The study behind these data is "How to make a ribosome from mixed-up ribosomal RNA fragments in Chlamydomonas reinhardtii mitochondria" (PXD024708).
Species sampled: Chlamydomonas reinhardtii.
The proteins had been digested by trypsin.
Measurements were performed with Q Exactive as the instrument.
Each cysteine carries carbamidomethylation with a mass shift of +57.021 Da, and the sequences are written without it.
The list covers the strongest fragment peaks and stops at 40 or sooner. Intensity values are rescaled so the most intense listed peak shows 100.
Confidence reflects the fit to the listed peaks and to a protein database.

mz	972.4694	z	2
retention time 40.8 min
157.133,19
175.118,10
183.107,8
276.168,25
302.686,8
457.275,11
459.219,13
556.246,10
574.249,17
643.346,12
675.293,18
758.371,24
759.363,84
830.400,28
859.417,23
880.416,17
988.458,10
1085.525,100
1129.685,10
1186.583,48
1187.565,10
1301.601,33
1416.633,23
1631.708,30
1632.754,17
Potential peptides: {"AIKGSADDTPSAAPEQETR": "99%"}
Chemical formula: C79H130N24O33
Intensity explained: 82%
Bonds covered: 12 of 18
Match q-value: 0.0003
Source protein: Large ribosomal subunit protein uL23c (MRPL23, A0ABF7PHG0)
Position in protein: 16-34
Organism: Chlamydomonas reinhardtii
Observed mass: 1942.924 Da
Residues whose order the peaks leave open: A1-I2, G4-S5, S11-A12, P14-E17
Matched peaks: y(10) = 1085.525; y(6) = 759.363; y(11) = 1186.583; y(12) = 1301.601; y(16) = 1631.708; y(7) = 830.400; y(2) = 276.168; b(8) = 758.371; b(9) = 859.417; y(13) = 1416.633; a(2) = 157.133; y(17)++ = 880.416; b(7) = 643.346; b(5) = 457.275; y(9) = 988.458; y(1) = 175.118